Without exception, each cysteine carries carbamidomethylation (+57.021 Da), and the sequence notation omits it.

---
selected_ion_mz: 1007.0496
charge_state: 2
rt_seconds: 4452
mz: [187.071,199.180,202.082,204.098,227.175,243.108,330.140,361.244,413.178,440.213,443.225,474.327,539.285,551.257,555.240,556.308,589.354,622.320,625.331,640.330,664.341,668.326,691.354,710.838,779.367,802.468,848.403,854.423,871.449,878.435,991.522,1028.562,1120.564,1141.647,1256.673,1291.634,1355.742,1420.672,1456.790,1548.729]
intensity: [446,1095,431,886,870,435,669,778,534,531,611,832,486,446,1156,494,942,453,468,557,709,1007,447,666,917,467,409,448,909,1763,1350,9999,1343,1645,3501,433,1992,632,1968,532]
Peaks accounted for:
  199.180 a2+
  202.082 internal-SN
  227.175 b2+
  243.108 internal-NQ
  330.140 internal-SNQ
  361.244 y3+
  440.213 internal-PENV
  443.225 internal-LSNQ
  474.327 y4+
  539.285 b5-NH3+
  555.240 internal-PENVD
  556.308 b5+
  589.354 y5+
  640.330 b6-NH3+
  668.326 internal-PENVDI
  802.468 y7+
  854.423 b8-NH3+
  871.449 b8+
  1028.562 y9+
  1141.647 y10+
  1256.673 y11+
  1355.742 y12+
  1456.790 y13+
Best candidate: ILSNQTVDIPENVDITLK isolated at M+1
Match probability: 0.90
Mods: none
Elemental formula: C88H150N22O31
Calculated mass: 2011.0837 Da
Share of listed intensity explained: 72%
Protein's organism: Homo sapiens
Measured neutral mass: 2012.085 Da (M+1 peak)
Order taken from the database: S3-Q5, P10-E11, N12-V13, T16-K18

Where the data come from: Organism of origin: Homo sapiens. Conditioned medium fractionated with 30 kDa and 3 kDa spin filters; cell lysate short SDS-PAGE and in-gel digestion; nanoUPLC C18 reversed phase coupled to a Q Exactive Plus, positive mode, top-12 HCD, label-free. Conditions of this sample: strain: primary adipose-derived stem cells; medium: StemPro E8 serum- and albumin-free medium; time: 24 h preconditioning; method: nanoUPLC C18 reversed phase, Q Exactive Plus, positive mode, label-free. Fragmentation = HCD.